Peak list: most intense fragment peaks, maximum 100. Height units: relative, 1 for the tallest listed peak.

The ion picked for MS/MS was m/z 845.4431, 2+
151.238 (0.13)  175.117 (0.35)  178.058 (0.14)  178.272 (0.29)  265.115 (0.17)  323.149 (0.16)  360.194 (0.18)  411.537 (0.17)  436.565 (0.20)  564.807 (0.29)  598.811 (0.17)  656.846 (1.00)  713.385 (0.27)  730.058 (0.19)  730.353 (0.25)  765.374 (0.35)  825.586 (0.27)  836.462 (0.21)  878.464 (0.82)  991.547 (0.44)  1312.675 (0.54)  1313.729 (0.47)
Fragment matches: y12 2+ = 656.846 | y8 = 878.464 | y12 = 1312.675 | y9 = 991.547 | y7 = 765.374 | y1 = 175.117 | y10 2+ = 564.807 | y13 2+ = 713.385 | b3-H2O = 360.194 | b2 = 265.115
Matches:
* YTLPSHIISTSDVTR: very strong, 99%
Molecular formula: C74H120N20O25 | Theoretical neutral mass: 1688.8733 Da | Precursor error: -1.0 ppm | Cleavages seen: 7 of 14 | Precursor neutral mass: 1688.872 Da | Residues the ladder does not order: Y1-T2, P4-S5, S9-T14

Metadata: Recorded for this sample: organism: Saccharomyces cerevisiae. Peptides were generated by digestion with trypsin. Tandem mass spectra were obtained by HCD.